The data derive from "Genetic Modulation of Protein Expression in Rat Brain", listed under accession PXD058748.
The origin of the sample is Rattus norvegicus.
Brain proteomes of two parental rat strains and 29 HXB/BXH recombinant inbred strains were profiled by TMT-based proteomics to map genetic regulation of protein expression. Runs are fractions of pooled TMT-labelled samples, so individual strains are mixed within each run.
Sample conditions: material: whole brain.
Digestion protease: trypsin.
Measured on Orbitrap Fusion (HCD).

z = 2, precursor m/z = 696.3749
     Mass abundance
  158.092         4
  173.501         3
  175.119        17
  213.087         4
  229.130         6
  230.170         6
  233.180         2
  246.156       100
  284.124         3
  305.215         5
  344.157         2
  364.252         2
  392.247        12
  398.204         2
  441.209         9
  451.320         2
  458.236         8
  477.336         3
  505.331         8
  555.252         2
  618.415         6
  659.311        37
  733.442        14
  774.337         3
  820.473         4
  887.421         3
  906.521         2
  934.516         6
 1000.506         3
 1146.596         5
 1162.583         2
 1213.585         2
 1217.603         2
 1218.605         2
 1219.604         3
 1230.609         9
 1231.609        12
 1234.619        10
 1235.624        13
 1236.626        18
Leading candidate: [+304.2071]-SILDSNPDAR
Estimated probability: 0.99
Formula: C52[13C]7H99N15[15N]2O21
Monoisotopic mass: 1390.7377 Da
Intensity explained: 75%
Cleavages seen: 8 of 9
Protein: MTOR-associated protein MEAK7 (Meak7, A0ABK0LQB5)
Position in protein: 496-505
Fragment ions:
| m/z | ion |
|---|---|
| 246.156 | y2 |
| 659.311 | y6 |
| 175.119 | y1 |
| 733.442 | b4 |
| 392.247 | b1 |
| 441.209 | y4-NH3 |
| 505.331 | b2 |
| 458.236 | y4 |
| 934.516 | b6 |
| 229.130 | y2-NH3 |
| 618.415 | b3 |
| 305.215 | cleaved tag |
| 1146.596 | b8 |
| 213.087 | internal-PD |
| 158.092 | y1-NH3 |
| 820.473 | b5 |
| 774.337 | y7 |
| 887.421 | y8 |
| 284.124 | internal-PDA |
| 1000.506 | y9 |
| 477.336 | a2 |
| 555.252 | y5-NH3 |
| 344.157 | y3-NH3 |
| 906.521 | a6 |
| 364.252 | a1 |